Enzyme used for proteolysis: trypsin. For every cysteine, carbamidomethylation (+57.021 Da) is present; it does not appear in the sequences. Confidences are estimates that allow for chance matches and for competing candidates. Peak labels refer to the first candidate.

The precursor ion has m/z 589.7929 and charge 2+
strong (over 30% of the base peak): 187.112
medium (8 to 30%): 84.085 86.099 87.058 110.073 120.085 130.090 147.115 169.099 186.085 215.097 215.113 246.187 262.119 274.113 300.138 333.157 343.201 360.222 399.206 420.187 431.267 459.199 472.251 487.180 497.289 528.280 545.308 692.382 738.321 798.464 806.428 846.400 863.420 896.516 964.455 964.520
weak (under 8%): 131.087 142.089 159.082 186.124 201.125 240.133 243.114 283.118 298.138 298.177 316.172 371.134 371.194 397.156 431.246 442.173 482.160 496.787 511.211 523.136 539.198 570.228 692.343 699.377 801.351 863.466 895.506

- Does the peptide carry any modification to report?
  The answer is no.

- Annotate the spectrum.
    187.112 a2
  120.085 imm(F)
  246.187 y2
  360.222 y3
  545.308 y5
  431.267 y4
  87.058 imm(N)
  692.382 y6
  130.090 y1-NH3
  806.428 y7
  528.280 y5-NH3
  147.115 y1
  343.201 y3-NH3
  298.138 b3-H2O
  801.351 b8-H2O

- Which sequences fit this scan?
  #1 DVTGNFNANVK	very high

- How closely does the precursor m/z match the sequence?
  Theoretical m/z 589.7937; mass error -1.3 ppm.

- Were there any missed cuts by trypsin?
  Count: 0.

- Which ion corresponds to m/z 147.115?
  The peak at m/z 147.115 comes from y1, that is, the last residue (K), charge 1+.

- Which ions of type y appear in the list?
  y1, y2, y3, y4, y5, y6 and y7.